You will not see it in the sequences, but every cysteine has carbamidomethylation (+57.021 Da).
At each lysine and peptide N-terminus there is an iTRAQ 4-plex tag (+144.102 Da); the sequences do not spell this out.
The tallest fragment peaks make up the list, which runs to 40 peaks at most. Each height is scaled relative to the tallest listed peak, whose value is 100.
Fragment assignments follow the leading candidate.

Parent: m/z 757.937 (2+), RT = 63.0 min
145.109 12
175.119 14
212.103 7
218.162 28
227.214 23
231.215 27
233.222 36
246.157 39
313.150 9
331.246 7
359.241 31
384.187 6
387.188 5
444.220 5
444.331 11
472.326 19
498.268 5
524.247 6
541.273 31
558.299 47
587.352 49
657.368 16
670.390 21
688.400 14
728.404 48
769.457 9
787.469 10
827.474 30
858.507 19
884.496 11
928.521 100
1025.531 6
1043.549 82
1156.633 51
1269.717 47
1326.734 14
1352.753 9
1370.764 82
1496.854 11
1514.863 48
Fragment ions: 175.12 -> y1 +R | 558.30 -> y5 | 657.37 -> y6 +V | 728.40 -> y7 +A | 827.47 -> y8 +V | 928.52 -> y9 +T | 1043.55 -> y10 +D | 1156.63 -> y11 +L | 246.16 -> b1 +T | 359.24 -> b2 +L | 472.33 -> b3 +L | 587.35 -> b4 +D | 688.40 -> b5 +T | 787.47 -> b6 +V | 858.51 -> b7 +A | 1269.72 -> b11 | 444.22 -> y4-NH3 | 541.27 -> y5-NH3 | 1025.53 -> y10-H2O | 670.39 -> b5-H2O | 769.46 -> b6-H2O | 218.16 -> a1 | 331.25 -> a2 | 444.33 -> a3 | 1514.86 -> precursor | 212.10 -> int PN | 313.15 -> int PNT | 384.19 -> int PNTA | 387.19 -> int DTVA | 145.11 -> intact tag
Putative IDs:
* TLLDTVAVPNTAR | 99%
Molecular formula: C63[13C]3H115N18[15N]O21
Calculated monoisotopic mass: 1513.8586 Da
Explained intensity: 79%
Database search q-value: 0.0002
Observed mass: 1513.859 Da

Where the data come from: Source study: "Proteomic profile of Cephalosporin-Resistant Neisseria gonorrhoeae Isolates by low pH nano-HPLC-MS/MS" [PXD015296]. Organism of origin: Neisseria gonorrhoeae. Conditions of this sample: material: cells; medium: GC agar; time: 20 h growth; extract: whole-cell lysate, tryptic peptides; itraq channels: reference strain ATCC 49226 (114) and three cephalosporin-resistant clinical isolates (115, 116, 117). The digesting enzyme was trypsin. Recorded on Q Exactive.